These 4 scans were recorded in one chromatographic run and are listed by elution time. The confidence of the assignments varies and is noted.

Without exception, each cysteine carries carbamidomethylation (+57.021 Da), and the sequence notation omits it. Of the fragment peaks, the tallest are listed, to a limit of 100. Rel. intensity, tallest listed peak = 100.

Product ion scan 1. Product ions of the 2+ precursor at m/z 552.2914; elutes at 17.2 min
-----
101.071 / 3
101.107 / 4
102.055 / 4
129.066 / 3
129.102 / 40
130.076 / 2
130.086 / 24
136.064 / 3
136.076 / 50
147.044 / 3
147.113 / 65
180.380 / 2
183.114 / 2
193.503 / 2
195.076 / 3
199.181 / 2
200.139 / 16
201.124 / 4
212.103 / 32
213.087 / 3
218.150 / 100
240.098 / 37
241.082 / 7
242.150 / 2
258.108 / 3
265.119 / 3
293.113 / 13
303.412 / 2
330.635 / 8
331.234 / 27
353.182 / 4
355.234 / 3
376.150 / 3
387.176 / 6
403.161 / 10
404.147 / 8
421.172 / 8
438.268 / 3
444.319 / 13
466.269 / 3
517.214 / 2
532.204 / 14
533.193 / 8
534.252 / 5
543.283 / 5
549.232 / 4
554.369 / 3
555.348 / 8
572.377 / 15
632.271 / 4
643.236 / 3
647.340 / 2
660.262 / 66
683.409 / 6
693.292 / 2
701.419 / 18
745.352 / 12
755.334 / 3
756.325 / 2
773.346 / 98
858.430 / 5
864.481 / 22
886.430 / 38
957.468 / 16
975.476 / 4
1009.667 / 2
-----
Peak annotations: nothing assigned
Assignment: unassigned

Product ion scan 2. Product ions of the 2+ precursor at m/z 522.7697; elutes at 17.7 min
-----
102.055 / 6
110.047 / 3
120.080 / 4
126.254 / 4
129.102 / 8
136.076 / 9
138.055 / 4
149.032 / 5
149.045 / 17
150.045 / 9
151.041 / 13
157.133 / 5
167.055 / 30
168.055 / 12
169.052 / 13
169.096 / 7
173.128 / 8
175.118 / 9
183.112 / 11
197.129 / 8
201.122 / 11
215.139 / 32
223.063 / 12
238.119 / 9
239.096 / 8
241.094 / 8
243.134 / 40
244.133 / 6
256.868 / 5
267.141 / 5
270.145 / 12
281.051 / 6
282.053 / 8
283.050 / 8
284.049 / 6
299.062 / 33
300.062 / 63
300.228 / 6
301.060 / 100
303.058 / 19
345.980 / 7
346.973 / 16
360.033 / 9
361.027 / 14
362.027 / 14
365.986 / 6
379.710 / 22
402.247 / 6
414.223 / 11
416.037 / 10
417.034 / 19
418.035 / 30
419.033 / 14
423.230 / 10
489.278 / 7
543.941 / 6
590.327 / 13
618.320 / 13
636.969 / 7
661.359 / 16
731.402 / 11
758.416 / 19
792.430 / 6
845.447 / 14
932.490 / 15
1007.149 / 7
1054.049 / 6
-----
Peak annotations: nothing assigned
Assignment: none found
A peptide near this m/z would explain some peaks: LSSPATLNSR (2+), giving y_1 175.118, b_2 201.122, y_4 489.278, y_5 590.327, y_6 661.359, y_7 758.416, y_8 845.447

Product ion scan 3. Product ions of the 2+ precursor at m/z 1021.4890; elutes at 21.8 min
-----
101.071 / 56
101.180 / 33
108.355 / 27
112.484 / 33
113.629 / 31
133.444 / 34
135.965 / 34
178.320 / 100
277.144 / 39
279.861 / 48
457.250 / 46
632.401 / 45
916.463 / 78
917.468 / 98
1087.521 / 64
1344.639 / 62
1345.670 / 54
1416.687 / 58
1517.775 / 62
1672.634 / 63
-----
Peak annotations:
ion	m/z
y_4	457.250
y_9	916.463
y_11 +GN	1087.521
y_14 +GSL	1344.639
Imm-Q	101.071
Assignment: YSQFTAGSLGNPGFGTPANR
How sure: 60%

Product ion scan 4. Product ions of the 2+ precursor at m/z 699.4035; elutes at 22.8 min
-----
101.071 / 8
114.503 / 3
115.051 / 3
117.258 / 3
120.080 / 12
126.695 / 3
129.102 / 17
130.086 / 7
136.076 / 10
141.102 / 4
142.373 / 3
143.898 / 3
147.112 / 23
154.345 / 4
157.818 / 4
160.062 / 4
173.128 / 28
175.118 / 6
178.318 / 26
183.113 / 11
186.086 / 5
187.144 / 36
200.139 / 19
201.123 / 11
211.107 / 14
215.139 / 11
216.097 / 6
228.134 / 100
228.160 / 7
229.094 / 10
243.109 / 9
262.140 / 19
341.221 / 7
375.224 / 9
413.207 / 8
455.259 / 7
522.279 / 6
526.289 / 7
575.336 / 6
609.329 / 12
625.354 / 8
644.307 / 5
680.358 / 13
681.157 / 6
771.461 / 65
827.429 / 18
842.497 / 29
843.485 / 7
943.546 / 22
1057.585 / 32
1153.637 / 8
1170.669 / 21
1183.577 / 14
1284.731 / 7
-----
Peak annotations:
ion	m/z
y_1 +R	175.118
y_7	943.546
y_8 +N	1057.585
y_9 +L	1170.669
y_10 +N	1284.731
b_2 +IN	228.134
b_3 +L	341.221
b_4 +N	455.259
y_9-NH3	1153.637
b_2-NH3	211.107
a_2	200.139
Imm-Q	101.071
Assignment: INLNKLNVQWR
How sure: 75%
Probably co-isolated: TLNNQFASFIDK (2+), giving y_1 147.112, b_2 215.139, y_2 262.140, y_3 375.224, y_6 680.358, y_7 827.429, y_10 1183.577

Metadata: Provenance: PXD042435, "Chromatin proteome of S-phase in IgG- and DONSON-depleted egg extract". Sample: Xenopus laevis. Replicating chromatin from Xenopus laevis egg extract was isolated in mid S-phase to test the role of DONSON in DNA replication. Extract was immunodepleted with control IgG or DONSON antibodies, and the chromatin proteome was analysed by mass spectrometry after gel fractionation. Recorded for this sample: material: egg extract replicating chromatin; fraction: band 05. The protein sample was treated with trypsin for digestion. These spectra were measured on Orbitrap Fusion Lumos.